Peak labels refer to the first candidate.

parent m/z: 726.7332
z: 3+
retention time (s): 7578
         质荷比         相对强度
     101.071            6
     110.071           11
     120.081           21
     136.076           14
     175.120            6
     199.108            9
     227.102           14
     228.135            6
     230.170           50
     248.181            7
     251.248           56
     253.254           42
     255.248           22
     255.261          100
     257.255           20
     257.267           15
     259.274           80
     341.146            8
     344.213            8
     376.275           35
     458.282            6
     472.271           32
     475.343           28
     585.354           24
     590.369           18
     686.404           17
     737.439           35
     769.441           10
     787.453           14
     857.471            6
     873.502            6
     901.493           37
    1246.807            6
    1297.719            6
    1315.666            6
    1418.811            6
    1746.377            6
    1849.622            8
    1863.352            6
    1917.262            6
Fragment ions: 376.275 (y1 +K(+229.16)) | 475.343 (y2 +V) | 590.369 (y3 +D) | 737.439 (y4 +F) | 344.213 (b1 +(+229.16)-N) | 472.271 (b2 +Q) | 585.354 (b3 +L) | 686.404 (b4 +T) | 787.453 (b5 +T) | 901.493 (b6 +N) | 769.441 (b5-H2O) | 873.502 (a6) | 341.146 (NPE internal) | 101.071 (imm Q) | 120.081 (imm F) | 230.170 (cleaved tag)
Candidate: (+229.16)-NQLTTNPENTVFDVK(+229.16) (99%)
Calculated monoisotopic mass: 2177.1734 Da; Error: +2.0 ppm; Share of listed intensity explained: 43%; Bond coverage: 10 of 14; Precursor neutral mass: 2177.178 Da

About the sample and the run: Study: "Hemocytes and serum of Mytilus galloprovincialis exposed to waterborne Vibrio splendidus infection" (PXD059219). Species of origin: Mytilus galloprovincialis. Sample details: run type: fraction series; material: hemocytes; tmt mix: 5 control and 5 Vibrio splendidus infected pools; fraction: high pH fraction 5. Proteolytic enzyme: trypsin. Run on LTQ Orbitrap Elite.